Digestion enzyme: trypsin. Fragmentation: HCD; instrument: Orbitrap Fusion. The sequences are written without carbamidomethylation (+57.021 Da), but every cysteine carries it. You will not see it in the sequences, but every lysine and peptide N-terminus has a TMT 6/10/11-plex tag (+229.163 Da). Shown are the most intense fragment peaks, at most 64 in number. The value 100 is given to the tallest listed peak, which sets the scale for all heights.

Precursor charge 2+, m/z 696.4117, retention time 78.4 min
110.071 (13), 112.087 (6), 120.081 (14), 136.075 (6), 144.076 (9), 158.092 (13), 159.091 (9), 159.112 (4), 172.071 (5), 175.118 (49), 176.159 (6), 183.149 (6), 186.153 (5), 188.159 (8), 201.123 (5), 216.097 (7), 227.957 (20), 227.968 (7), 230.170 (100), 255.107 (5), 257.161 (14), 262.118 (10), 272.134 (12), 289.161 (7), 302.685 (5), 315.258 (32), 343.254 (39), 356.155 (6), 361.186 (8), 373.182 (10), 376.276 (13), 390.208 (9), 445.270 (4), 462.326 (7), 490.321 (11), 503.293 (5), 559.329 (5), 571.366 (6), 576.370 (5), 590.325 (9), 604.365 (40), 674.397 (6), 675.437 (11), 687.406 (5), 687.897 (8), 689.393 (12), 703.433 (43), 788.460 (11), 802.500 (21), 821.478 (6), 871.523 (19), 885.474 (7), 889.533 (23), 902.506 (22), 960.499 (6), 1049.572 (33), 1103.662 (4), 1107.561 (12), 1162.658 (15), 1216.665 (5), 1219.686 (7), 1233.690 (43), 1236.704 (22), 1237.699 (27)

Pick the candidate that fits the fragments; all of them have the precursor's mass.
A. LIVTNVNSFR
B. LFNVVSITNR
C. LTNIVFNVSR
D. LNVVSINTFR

B
Tally of matched b and y ions: 3 for A, 16 for B, 3 for C and 3 for D.

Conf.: secure, 99%
Peak labels: 175.118 (y1 +R), 289.161 (y2 +N), 390.208 (y3 +T), 503.293 (y4 +I), 590.325 (y5 +S), 689.393 (y6 +V), 788.460 (y7 +V), 902.506 (y8 +N), 1049.572 (y9 +F), 343.254 (b1 +L), 490.321 (b2 +F), 604.365 (b3 +N), 703.433 (b4 +V), 802.500 (b5 +V), 889.533 (b6 +S), 1103.662 (b8 +IT), 158.092 (y1-NH3), 272.134 (y2-NH3), 373.182 (y3-NH3), 885.474 (y8-NH3), 871.523 (b6-H2O), 315.258 (a1), 462.326 (a2), 576.370 (a3), 675.437 (a4), 687.406 (prec-H2O 2+), 687.897 (prec-NH3 2+), 201.123 (int SI), 216.097 (int TN), 262.118 (int FN), 361.186 (int FNV), 112.087 (Imm-R-NH3), 120.081 (Imm-F), 230.170 (intact tag)